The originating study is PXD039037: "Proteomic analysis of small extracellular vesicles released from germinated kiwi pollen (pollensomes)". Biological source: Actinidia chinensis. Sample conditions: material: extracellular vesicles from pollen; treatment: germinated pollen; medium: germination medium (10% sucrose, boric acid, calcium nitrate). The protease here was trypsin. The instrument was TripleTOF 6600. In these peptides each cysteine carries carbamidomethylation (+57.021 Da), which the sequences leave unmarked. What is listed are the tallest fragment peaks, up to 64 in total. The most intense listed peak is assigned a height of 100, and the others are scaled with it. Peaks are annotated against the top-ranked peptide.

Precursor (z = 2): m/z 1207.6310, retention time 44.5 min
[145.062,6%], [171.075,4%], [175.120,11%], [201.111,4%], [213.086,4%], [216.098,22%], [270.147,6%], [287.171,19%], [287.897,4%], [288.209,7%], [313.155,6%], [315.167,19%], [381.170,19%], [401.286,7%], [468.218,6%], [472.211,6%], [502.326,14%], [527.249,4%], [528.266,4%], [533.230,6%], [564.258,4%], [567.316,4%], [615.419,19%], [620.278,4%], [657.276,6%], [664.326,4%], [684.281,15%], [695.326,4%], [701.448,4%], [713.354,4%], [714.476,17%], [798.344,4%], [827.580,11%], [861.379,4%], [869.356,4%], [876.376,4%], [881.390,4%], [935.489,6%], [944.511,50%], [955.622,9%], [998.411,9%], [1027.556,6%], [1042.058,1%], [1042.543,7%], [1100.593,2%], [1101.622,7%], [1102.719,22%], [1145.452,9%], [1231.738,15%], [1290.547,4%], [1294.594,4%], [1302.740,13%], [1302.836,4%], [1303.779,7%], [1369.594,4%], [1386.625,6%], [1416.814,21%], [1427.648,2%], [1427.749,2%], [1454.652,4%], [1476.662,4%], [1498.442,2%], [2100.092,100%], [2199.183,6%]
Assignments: [(175.120, "y1 +R"), (401.286, "y3 +II"), (502.326, "y4 +T"), (615.419, "y5 +L"), (714.476, "y6 +V"), (827.580, "y7 +I"), (955.622, "y8 +Q"), (1102.719, "y9 +F"), (1231.738, "y10 +E"), (1416.814, "y12 +NA"), (944.511, "y17^2+"), (2100.092, "y19 +PD"), (2199.183, "y20 +V"), (145.062, "b2 +SG"), (216.098, "b3 +A"), (315.167, "b4 +V"), (527.249, "b6 +PD"), (695.326, "b8 +PA"), (935.489, "y17-H2O^2+"), (1042.058, "y19-NH3^2+"), (287.171, "a4"), (213.086, "PD internal")]
Peptide call: SGAVPDPASTDNAEFQIVLTIIR
Match confidence: 99%
Modifications: none
Formula: C106H172N28O36
Calculated monoisotopic mass: 2413.2489 Da
Error: -0.6 ppm
Bonds covered: 15 of 22
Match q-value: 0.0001
Source protein: Adenosylhomocysteinase (CEY00_Acc00144, A0A2R6S063)
Species: Actinidia chinensis
Precursor neutral mass: 2413.247 Da